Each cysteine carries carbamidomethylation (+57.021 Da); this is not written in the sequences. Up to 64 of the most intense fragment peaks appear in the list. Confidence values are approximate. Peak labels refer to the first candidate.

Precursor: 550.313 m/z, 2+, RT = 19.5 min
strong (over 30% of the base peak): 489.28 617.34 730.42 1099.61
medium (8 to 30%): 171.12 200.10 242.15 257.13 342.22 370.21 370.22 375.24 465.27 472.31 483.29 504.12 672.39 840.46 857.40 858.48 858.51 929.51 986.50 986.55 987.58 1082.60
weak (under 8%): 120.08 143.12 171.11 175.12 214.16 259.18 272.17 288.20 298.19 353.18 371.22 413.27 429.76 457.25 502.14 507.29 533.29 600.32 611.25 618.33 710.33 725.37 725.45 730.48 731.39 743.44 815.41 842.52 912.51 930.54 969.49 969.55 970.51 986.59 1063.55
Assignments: precursor = 1099.61, y5 = 617.34, y6 = 730.42, y4 = 489.28, y7 = 858.48, b5 = 483.29, y8(2+) = 465.27, y9 = 986.55, internal AQ = 200.10, b2 = 171.12, b4 = 370.21, y3 = 375.24, b3 = 242.15, y7-18 = 840.46, y8 = 929.51, a4 = 342.22, internal GAQ = 257.13, b7 = 725.37, y7(2+) = 429.76, a2 = 143.12, y1 = 175.12, y5-17 = 600.32, b4-17 = 353.18, a3 = 214.16, y2 = 288.20, y9-17 = 969.49, y8-17 = 912.51
Call: LGAQIQNSLR
Confidence in the match: secure, 99%
Mods: none; Chemical formula: C46H82N16O15; Calculated mass: 1098.6146 Da; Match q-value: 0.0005; From protein: Tetratricopeptide repeat protein 39B (T265_13240, A0A074ZWA3); Precursor neutral mass: 1098.611 Da

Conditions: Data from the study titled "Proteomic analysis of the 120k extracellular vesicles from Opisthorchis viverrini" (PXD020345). Derived from Opisthorchis viverrini. Sample conditions: material: 120k extracellular vesicles from adult worm excretory/secretory products; medium: RPMI 1640 with 1% glucose; extract: intravesicular cargo proteins (sonication release); fraction: gel slice 3. Digestion of the proteins employed trypsin. Instrument: TripleTOF 6600.